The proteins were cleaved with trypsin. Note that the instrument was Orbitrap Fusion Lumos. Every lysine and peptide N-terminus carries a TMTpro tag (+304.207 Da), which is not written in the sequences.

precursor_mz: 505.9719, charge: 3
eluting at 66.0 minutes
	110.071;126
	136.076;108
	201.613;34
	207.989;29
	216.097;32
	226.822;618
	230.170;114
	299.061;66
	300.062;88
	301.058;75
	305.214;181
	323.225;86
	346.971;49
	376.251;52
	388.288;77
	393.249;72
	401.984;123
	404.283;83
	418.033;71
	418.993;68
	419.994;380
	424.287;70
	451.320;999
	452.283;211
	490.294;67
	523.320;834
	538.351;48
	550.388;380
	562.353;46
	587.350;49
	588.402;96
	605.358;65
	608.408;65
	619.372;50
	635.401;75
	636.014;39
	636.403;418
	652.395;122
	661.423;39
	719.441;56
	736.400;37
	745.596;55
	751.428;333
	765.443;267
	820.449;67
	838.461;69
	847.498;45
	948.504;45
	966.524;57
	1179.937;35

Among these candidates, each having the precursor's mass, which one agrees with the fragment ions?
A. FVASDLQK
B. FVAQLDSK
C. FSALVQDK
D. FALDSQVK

Candidate D, FALDSQVK. Series b and y, matched ions: 2 for A, 3 for B, 2 for C and 8 for D.

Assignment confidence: firm
Assigned peaks:
y1 +K 451.320
y2 +V 550.388
b1 +F 452.283
b2 +A 523.320
b3 +L 636.403
b4 +D 751.428
b5 +S 838.461
b6 +Q 966.524
y3-NH3 661.423
b5-H2O 820.449
b6-H2O 948.504
a1 424.287
a3 608.408
internal SQ 216.097
tag ion 305.214